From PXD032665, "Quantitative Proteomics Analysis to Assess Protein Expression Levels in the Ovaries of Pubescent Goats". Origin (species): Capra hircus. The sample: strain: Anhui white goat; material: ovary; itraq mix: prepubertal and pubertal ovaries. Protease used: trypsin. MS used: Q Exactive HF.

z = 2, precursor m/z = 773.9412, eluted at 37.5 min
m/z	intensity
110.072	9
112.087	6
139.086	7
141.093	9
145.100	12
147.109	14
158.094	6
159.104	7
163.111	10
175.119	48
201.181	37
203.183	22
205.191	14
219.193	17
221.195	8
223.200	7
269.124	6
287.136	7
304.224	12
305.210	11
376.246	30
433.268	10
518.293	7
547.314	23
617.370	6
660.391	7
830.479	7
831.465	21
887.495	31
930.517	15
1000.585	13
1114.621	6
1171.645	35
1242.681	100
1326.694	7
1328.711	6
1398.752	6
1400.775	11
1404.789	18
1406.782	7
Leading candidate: (itraq8)-AGNLGGGVVTIER [secure]
Modifications: an iTRAQ 8-plex tag on the N-terminus; Chemical formula: C59[13C]7H115N20[15N]O21; Explained intensity: 45%; Backbone bonds with an ion: 9 of 12; Source protein: Large ribosomal subunit protein eL22 (RPL22, A0A452FZD1); Residues: 53-65; Residues the ladder does not order: T10-E12
Marked peaks: 112.087 is imm R-NH3, 158.094 is y1-NH3, 175.119 is y1, 287.136 is y2-NH3, 305.210 is intact tag, 376.246 is b1, 433.268 is b2, 518.293 is y4, 547.314 is b3, 617.370 is y5, 660.391 is b4, 830.479 is y8, 831.465 is b7, 887.495 is y9, 930.517 is b8, 1000.585 is y10, 1114.621 is y11, 1171.645 is y12